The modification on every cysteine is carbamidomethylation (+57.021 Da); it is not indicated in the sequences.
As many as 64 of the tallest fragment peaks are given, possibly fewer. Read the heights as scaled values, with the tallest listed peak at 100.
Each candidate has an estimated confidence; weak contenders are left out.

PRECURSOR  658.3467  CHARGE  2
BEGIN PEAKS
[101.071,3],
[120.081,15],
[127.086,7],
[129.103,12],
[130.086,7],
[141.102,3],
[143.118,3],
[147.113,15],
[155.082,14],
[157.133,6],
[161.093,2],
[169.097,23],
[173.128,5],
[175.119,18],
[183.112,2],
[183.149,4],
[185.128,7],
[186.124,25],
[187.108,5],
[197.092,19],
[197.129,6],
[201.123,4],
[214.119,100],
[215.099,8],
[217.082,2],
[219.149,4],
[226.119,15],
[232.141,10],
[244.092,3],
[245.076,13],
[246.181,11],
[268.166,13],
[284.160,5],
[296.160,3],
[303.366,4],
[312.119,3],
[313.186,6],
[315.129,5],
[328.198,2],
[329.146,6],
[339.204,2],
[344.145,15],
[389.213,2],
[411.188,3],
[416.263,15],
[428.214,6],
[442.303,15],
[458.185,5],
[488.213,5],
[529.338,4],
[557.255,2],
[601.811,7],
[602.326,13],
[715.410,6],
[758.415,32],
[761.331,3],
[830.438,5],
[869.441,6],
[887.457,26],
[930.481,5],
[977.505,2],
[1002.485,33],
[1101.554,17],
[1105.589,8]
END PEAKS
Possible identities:
#1 IPGAFDWSPVVK [99%]
PTMs: none
Elemental formula: C64H94N14O16
Error: -14.0 ppm
Intensity explained: 19%
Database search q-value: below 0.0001
Protein: Nicotinamide N-methyltransferase (NNMT, A0ABI7ZDY4)
Residues: 100-111
Neutral mass: 1314.679 Da
Assigned peaks:
147.113 y1 +K
246.181 y2 +V
442.303 y4 +PV
529.338 y5 +S
715.410 y6 +W
830.438 y7 +D
977.505 y8 +F
1105.589 y10 +GA
601.811 y11++ +P
268.166 b3 +IPG
339.204 b4 +A
129.103 y1-H2O
130.086 y1-NH3
183.149 a2
120.081 imm(F)
Likely co-fragmented peptide: VNVDEVGGEALGR [z=2] - y1 175.119, b2 214.119, y2 232.141, b3 313.186, y4 416.263, b4 428.214, b5 557.255, y6 602.326, y8 758.415, y9 887.457, y10 1002.485, y11 1101.554

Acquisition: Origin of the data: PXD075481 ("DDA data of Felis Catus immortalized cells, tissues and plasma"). The biological material was derived from Felis catus. The sample was digested using trypsin. MS instrument: Q Exactive HF | fragmentation: HCD.